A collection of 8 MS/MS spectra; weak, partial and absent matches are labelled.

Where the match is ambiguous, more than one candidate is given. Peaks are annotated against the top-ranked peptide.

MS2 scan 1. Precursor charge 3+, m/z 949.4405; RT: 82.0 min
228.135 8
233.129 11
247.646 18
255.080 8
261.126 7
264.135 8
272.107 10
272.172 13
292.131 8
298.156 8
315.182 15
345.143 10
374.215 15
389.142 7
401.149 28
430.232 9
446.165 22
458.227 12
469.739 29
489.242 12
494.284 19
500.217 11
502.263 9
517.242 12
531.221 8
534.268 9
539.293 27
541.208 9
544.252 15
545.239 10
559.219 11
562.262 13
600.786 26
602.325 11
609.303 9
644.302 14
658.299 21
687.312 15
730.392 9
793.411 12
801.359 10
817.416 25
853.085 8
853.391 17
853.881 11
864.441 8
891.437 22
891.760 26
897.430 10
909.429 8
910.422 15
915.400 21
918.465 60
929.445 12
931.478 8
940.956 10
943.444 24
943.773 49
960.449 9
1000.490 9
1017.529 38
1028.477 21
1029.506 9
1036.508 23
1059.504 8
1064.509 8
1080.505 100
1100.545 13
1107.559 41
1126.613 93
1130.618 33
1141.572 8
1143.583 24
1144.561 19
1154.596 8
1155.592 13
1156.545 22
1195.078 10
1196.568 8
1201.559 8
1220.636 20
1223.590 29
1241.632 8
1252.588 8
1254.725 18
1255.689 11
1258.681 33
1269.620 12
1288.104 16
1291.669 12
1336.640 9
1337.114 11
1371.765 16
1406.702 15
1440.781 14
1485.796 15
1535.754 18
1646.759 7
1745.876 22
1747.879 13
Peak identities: 494.284 (y3) | 247.646 (y3++) | 609.303 (y4) | 469.739 (y7++) | 600.786 (y9++) | 658.299 (y10++) | 1080.505 (y18++) | 1144.561 (y19++) | 1195.078 (y20++) | 1223.590 (y21++) | 1288.104 (y22++) | 1336.640 (y23++) | 272.107 (b2) | 401.149 (b3) | 559.219 (b5) | 687.312 (b6) | 915.400 (b8) | 1141.572 (b10) | 1646.759 (b15) | 541.208 (b5-H2O) | 531.221 (a5) | 943.444 (parent-H2O+++) | 943.773 (parent-NH3+++)
Potential peptides:
1) C[Propionamide]PEGTKPMLIFAGDDFDVTEDYRR (confidence 0.90)
Molecular formula: C124H188N32O41S2
Theoretical neutral mass: 2845.3051 Da
Precursor error: -1.9 ppm
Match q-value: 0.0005

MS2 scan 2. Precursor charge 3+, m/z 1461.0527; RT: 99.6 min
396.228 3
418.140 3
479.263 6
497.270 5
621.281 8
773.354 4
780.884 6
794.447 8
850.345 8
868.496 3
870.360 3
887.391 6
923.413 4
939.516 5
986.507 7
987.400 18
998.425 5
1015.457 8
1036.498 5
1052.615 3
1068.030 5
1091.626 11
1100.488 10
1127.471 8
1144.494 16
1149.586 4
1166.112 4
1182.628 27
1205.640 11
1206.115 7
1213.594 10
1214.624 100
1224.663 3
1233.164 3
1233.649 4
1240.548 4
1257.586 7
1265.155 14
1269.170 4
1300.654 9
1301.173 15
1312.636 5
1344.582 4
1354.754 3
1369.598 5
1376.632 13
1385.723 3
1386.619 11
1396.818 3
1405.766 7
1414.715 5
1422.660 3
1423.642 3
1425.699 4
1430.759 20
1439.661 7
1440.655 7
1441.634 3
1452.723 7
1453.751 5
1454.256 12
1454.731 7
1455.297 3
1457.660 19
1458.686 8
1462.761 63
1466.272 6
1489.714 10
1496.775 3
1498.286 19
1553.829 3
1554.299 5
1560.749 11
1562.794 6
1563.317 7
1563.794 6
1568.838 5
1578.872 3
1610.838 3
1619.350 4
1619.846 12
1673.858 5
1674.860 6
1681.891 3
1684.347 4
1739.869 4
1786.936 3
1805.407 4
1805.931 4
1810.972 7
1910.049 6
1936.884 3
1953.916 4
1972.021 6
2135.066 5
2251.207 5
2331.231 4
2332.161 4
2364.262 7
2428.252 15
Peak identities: nothing assigned
Potential peptides: no reliable match

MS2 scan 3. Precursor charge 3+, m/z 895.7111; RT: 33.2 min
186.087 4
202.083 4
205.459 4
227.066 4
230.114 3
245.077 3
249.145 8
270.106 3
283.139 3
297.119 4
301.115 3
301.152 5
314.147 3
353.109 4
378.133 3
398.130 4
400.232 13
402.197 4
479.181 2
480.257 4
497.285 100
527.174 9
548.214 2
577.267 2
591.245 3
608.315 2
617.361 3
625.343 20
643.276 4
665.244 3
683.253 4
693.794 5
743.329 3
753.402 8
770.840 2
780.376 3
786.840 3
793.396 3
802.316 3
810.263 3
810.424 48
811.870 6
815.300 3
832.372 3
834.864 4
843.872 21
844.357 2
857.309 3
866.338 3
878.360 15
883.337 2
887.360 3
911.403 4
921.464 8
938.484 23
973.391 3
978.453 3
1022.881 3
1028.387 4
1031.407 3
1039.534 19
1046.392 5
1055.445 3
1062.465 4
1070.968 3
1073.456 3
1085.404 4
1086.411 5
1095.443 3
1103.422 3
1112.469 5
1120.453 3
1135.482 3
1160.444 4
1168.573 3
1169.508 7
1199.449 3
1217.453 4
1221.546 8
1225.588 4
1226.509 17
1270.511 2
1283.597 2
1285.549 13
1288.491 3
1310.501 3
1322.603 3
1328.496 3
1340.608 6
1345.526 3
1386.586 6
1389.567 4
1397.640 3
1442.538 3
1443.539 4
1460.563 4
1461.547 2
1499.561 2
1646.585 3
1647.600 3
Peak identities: 400.232 (y3) | 497.285 (y4) | 249.145 (y4++) | 625.343 (y5) | 753.402 (y6) | 810.424 (y7) | 938.484 (y8) | 1039.534 (y9) | 1168.573 (y10) | 1283.597 (y11) | 1340.608 (y12) | 1070.968 (y18++) | 245.077 (b2) | 1103.422 (b9) | 1217.453 (b10) | 1345.526 (b11) | 1646.585 (b14) | 480.257 (y4-NH3) | 608.315 (y5-NH3) | 793.396 (y7-NH3) | 921.464 (y8-NH3) | 1322.603 (y12-H2O) | 1062.465 (y18-NH3++) | 227.066 (b2-H2O) | 398.130 (b4-H2O) | 527.174 (b5-H2O) | 479.181 (b8-NH3++) | 1085.404 (b9-H2O) | 1199.449 (b10-H2O) | 1328.496 (b11-NH3) | 1499.561 (b13-H2O) | 815.300 (b14-NH3++) | 1086.411 (b19-NH3++) | 186.087 (internal QG) | 230.114 (internal TQ) | 301.115 (internal GNE) | 314.147 (internal QGQ) | 1647.600 (b14 isotope)
Potential peptides:
1) EDGNEE[Carbamidomethyl]DKENQGDETQGQQPPQR (confidence 0.20)
2) EDGNEEDKE[Carbamidomethyl]NQGDETQGQQPPQR (confidence 0.20)
3) EDGNEEDK[Carbamidomethyl]ENQGDETQGQQPPQR (confidence 0.10)
4) EDGNEED[Carbamidomethyl]KENQGDETQGQQPPQR (confidence 0.10)

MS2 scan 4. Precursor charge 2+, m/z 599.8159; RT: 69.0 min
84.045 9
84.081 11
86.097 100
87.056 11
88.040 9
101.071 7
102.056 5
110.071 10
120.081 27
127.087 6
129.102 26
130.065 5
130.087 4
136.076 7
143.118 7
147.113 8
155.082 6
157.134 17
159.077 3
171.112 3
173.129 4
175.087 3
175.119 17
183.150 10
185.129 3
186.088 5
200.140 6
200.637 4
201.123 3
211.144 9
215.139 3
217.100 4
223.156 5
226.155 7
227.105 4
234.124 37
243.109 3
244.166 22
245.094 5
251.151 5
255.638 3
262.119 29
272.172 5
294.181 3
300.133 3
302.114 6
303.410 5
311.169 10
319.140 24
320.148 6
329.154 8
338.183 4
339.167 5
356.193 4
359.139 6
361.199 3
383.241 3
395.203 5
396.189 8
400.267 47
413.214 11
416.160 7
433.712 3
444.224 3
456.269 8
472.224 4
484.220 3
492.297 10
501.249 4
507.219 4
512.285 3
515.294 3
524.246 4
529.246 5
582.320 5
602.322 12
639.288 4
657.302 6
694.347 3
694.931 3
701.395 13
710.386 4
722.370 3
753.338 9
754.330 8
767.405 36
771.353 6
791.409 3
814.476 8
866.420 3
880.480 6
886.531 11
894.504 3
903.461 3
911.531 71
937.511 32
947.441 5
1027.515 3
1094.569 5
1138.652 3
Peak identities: 147.113 (y1) | 244.166 (y2) | 582.320 (y5) | 710.386 (y6) | 767.405 (y7) | 937.511 (y9) | 262.119 (b2) | 319.140 (b3) | 129.102 (y1-H2O) | 130.087 (y1-NH3) | 226.155 (y2-H2O) | 245.094 (b2-NH3) | 302.114 (b3-NH3) | 472.224 (b5-NH3) | 87.056 (a1) | 234.124 (a2) | 339.167 (internal QD[Dehydrated]I) | 356.193 (internal GIGQ) | 396.189 (internal IGQD[Dehydrated]) | 84.045 (imm(Q-NH3)) | 84.081 (imm(K-NH3)) | 86.097 (imm(L/I)) | 101.071 (imm(Q)) | 120.081 (imm(F))
Potential peptides:
1) NFGIGQD[Dehydrated]IQPK (confidence 0.85)
Molecular formula: C54H83N15O16
Theoretical neutral mass: 1197.6142 Da
Precursor error: +2.5 ppm
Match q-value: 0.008

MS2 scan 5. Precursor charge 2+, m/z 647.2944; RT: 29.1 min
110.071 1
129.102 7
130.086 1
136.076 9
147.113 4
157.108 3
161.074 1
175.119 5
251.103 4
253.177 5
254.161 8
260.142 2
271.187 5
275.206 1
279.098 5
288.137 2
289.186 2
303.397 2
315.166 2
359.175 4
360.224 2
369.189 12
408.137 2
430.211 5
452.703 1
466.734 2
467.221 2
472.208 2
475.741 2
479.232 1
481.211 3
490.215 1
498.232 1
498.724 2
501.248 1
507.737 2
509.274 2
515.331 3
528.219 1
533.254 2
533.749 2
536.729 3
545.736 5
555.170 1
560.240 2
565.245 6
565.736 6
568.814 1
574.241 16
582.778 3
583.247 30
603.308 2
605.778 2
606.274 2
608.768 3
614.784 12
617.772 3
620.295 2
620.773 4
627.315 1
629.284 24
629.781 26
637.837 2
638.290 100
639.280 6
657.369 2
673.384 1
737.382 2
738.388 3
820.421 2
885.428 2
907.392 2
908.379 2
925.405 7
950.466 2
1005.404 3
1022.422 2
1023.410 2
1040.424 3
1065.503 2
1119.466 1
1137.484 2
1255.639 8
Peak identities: nothing assigned
Potential peptides: none found

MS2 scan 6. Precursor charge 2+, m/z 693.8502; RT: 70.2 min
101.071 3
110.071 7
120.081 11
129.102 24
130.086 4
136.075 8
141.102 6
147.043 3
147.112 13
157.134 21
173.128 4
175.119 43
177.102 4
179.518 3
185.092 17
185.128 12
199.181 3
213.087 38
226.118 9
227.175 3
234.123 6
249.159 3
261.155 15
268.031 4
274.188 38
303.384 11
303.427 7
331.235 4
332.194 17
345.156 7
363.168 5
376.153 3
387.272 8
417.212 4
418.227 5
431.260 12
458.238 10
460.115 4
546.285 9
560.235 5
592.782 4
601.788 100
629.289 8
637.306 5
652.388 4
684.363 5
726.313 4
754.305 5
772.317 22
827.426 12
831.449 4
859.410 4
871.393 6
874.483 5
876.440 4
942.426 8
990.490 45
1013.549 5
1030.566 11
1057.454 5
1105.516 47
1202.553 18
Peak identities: 147.112 (y1) | 261.155 (y2) | 332.194 (y3) | 431.260 (y4) | 546.285 (y5) | 827.426 (y8) | 990.490 (y9) | 1105.516 (y10) | 601.788 (y11++) | 637.306 (y12++) | 185.128 (b2) | 129.102 (y1-H2O) | 130.086 (y1-NH3) | 592.782 (y11-H2O++) | 157.134 (a2) | 185.092 (internal PD-CO) | 213.087 (internal PD) | 376.153 (internal PDY) | 136.075 (imm(Y))
Potential peptides:
1) LAPDYD[Dehydrated]ALDVANK (confidence 0.80)
2) LAPDYDALD[Dehydrated]VANK (confidence 0.05)

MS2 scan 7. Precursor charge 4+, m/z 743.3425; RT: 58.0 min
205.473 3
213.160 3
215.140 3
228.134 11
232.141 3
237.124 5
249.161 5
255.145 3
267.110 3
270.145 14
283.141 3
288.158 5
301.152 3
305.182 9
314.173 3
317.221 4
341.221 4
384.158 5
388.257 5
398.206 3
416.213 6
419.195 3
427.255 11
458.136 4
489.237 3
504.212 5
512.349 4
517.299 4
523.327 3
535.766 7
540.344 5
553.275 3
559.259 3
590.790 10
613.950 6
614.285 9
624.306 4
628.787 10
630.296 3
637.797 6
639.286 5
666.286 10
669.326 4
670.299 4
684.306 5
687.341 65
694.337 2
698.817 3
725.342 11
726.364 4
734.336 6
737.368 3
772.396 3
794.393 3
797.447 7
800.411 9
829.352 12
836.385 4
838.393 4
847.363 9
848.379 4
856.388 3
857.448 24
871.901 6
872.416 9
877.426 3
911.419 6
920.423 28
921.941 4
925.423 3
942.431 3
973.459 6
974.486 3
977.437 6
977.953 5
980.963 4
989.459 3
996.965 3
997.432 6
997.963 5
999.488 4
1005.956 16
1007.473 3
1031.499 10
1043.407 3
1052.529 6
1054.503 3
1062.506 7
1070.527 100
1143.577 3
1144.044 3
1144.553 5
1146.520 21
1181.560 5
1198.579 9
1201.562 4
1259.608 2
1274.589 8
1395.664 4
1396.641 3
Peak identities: 523.327 (y4) | 797.447 (y6) | 999.488 (y8) | 1201.562 (y10) | 1395.664 (y11) | 836.385 (y13++) | 871.901 (y14++) | 920.423 (y15++) | 613.950 (y15+++) | 977.437 (y16++) | 1005.956 (y17++) | 1062.506 (y18++) | 1144.044 (y19++) | 301.152 (b3) | 684.306 (b6) | 847.363 (b7) | 911.419 (y15-H2O++) | 996.965 (y17-H2O++) | 997.432 (y17-NH3++) | 283.141 (b3-H2O) | 504.212 (b5-NH3) | 666.286 (b6-H2O) | 829.352 (b7-H2O) | 942.431 (b8-H2O) | 384.158 (internal YGY) | 639.286 (internal PAEFH[Carbamidomethyl]) | 614.285 (y15+++ isotope) | 1144.553 (y19++ isotope)
Potential peptides:
1) QATYGYYLGNPAEFH[Carbamidomethyl]DSSDHHTFKK (confidence 0.65)
2) QATYGYYLGNPAE[Carbamidomethyl]FHDSSDHHTFKK (confidence 0.20)

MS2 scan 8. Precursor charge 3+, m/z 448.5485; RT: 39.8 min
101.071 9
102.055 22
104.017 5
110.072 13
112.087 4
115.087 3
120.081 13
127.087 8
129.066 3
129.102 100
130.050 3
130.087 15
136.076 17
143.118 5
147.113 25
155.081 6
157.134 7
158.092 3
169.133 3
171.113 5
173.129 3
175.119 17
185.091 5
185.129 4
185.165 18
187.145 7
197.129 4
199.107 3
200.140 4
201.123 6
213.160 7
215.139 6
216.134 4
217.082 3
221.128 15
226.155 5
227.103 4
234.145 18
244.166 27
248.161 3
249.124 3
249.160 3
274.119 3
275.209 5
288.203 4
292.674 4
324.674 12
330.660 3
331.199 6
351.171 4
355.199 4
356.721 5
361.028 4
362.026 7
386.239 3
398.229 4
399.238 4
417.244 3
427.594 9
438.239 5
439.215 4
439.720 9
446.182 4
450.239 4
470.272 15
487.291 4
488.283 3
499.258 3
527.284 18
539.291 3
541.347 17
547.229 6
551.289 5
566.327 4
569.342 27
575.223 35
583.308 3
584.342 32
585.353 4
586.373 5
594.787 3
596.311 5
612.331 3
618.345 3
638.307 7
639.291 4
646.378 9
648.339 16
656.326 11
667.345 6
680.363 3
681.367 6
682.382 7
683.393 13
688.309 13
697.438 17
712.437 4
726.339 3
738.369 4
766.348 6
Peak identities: 147.113 (y1) | 244.166 (y2) | 527.284 (y5) | 656.326 (y6) | 446.182 (b3) | 575.223 (b4) | 688.309 (b5) | 129.102 (y1-H2O) | 130.087 (y1-NH3) | 226.155 (y2-H2O) | 355.199 (y3-H2O) | 547.229 (a4) | 102.055 (imm(E))
Potential peptides:
1) C[Carbamidomethyl]R[Methyl]DELEGPEPK (confidence 0.50)
2) C[Carbamidomethyl]RD[Methyl]ELEGPEPK (confidence 0.35)

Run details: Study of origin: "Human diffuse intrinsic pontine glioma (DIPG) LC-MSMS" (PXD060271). The sample under study is from Homo sapiens. The study examines how H3.3K27M oncohistones drive CREB5/ID1 expression to sustain stem-like states in diffuse intrinsic pontine glioma (DIPG) cells, and how CREB5 works with the chromatin remodeler BRG1. This dataset is an anti-Flag immunoprecipitation mass spectrometry experiment in DIPG cells, comparing a Flag-tagged bait with an empty vector control. Proteolytic enzyme: trypsin. How were the spectra acquired? On Q Exactive HF, using HCD.